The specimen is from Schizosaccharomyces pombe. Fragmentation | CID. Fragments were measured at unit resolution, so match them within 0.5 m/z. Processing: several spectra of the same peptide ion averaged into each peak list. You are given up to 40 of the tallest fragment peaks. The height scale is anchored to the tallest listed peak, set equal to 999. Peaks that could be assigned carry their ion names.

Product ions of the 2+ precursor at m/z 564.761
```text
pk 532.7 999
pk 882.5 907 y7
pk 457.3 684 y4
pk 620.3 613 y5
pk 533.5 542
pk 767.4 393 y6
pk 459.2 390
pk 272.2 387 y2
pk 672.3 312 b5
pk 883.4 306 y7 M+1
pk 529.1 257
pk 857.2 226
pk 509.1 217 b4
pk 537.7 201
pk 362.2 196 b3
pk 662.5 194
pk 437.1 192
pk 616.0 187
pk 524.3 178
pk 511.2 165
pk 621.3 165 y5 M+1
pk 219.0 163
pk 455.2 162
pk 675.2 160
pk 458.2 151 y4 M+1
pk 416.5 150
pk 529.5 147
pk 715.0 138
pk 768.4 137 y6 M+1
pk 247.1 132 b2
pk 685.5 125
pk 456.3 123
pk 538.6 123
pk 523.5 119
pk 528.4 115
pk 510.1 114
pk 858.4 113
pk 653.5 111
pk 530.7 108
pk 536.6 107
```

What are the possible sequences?
M[Oxidation]VDFYGQPR, 99%